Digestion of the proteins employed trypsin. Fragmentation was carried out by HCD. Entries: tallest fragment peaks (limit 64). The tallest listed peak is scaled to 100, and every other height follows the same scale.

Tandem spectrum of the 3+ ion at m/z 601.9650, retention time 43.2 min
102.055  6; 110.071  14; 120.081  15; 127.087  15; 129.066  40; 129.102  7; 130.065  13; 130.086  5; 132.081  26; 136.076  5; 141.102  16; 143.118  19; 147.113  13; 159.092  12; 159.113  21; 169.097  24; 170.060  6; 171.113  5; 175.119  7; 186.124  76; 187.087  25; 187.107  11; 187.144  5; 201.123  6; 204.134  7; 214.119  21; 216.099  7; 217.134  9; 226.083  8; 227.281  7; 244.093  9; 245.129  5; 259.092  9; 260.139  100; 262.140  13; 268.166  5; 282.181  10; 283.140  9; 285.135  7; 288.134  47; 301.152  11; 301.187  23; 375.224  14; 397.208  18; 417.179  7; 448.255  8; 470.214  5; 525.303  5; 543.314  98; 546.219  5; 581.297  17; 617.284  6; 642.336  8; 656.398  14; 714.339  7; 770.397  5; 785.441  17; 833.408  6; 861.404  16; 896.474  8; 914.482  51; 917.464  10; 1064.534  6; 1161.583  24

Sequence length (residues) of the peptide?
16 residues in total.

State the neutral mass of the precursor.
1802.873 Da, found by subtracting 1.00728 from the m/z and multiplying the difference by 3.

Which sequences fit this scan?
NVSVNEPFFQGHFPGK, 99%

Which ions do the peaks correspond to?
{"a2": 186.124, "y10": 1161.583, "y3": 301.187, "b2": 214.119, "y10++": 581.297, "imm(F)": 120.081, "imm(H)": 110.071, "y1": 147.113, "y2-NH3": 187.107, "b3": 301.152, "y8": 917.464, "b3-H2O": 283.140, "y6": 642.336, "y4": 448.255, "internal PFFQGH": 714.339, "y1-H2O": 129.102, "y2": 204.134, "y9": 1064.534, "imm(E)": 102.055, "y1-NH3": 130.086, "internal FQGH": 470.214, "y7": 770.397}